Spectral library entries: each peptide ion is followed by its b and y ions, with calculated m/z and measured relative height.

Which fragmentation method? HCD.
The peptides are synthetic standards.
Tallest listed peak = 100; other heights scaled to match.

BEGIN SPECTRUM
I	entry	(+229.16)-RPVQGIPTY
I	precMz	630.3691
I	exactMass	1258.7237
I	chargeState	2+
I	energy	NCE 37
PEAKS
182.081:13 y1
283.129:58 y2
355.729:12 b4^2
380.182:78 y3
384.240:99 b5^2
386.271:28 b1
440.782:59 b6^2
489.308:30 b7^2
493.266:1 y4
539.832:17 b8^2
582.393:5 b3
710.451:9 b4
767.473:100 b5
880.557:99 b6
1078.657:3 b8
END SPECTRUM

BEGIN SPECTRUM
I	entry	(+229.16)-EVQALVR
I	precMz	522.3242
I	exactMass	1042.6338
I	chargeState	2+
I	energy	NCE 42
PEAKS
175.119:100 y1
274.187:7 y2
359.213:34 b1
387.271:4 y3
458.281:26 b2
586.340:56 b3
657.377:73 b4
685.436:22 y6
770.461:24 b5
869.529:5 b6
END SPECTRUM

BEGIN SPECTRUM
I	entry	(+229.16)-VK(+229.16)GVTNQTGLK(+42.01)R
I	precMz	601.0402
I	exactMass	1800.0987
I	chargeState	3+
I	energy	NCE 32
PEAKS
175.119:80 y1
329.239:25 b1
343.752:20 b2^2
372.263:34 b3^2
421.797:96 b4^2
458.309:11 y3
472.321:39 b5^2
515.330:34 y4
529.342:43 b6^2
593.371:73 b7^2
616.378:47 y5
643.895:51 b8^2
672.406:100 b9^2
728.948:72 b10^2
736.941:62 y11^2
744.436:22 y6
814.001:34 b11^2
842.586:7 b4
858.479:29 y7
959.527:46 y8
1115.617:11 y10
END SPECTRUM